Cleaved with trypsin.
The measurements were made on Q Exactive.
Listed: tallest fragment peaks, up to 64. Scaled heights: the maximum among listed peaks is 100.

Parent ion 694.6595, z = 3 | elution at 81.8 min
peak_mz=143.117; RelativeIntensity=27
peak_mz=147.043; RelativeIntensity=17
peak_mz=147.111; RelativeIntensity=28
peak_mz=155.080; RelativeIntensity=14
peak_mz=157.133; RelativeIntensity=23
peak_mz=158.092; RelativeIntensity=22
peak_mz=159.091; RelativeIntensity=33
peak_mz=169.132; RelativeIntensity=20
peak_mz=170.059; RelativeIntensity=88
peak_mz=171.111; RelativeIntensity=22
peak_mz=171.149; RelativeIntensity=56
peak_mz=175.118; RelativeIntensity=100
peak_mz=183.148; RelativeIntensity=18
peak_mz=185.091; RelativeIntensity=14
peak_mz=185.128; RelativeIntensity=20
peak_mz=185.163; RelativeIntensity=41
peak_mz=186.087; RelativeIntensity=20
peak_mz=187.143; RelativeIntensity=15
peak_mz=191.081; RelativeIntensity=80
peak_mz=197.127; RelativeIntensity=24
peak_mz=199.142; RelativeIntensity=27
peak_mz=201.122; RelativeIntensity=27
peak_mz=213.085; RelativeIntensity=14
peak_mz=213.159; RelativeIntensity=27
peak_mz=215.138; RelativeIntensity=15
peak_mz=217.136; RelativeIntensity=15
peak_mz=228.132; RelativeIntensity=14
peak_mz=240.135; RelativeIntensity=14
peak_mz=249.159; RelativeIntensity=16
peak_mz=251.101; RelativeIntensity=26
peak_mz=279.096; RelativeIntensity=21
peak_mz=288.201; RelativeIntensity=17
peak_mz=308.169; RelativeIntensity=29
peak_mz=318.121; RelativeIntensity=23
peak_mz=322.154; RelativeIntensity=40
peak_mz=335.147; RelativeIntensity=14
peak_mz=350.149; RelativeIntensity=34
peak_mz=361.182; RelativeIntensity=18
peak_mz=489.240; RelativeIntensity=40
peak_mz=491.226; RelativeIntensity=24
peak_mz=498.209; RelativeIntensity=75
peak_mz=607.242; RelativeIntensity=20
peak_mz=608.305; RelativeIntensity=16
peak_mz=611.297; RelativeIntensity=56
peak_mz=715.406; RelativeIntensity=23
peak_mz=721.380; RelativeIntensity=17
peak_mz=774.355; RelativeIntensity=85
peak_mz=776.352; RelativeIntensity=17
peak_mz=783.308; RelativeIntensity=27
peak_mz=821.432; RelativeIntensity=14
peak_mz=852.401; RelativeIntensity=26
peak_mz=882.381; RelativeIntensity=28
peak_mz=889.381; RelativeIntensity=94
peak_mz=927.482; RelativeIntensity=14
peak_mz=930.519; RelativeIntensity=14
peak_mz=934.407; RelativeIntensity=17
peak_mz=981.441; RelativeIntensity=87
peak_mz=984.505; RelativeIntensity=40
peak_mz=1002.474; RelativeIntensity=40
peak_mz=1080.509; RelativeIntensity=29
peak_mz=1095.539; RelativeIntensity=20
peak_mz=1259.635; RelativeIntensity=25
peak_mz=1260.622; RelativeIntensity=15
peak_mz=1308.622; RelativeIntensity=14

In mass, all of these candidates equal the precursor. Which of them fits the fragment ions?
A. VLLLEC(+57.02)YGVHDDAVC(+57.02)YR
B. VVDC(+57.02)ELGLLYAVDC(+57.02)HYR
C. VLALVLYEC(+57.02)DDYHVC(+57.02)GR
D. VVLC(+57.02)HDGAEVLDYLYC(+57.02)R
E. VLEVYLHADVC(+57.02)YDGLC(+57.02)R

The answer is VVLC(+57.02)HDGAEVLDYLYC(+57.02)R, option D.

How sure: 99%
Peak assignments:
175.12 → y1
335.15 → y2
498.21 → y3
611.30 → y4
774.36 → y5
889.38 → y6
1002.47 → y7
199.14 → b2
852.40 → b8
981.44 → b9
491.23 → b9++
1080.51 → b10
1308.62 → b12
158.09 → y1-NH3
318.12 → y2-NH3
171.15 → a2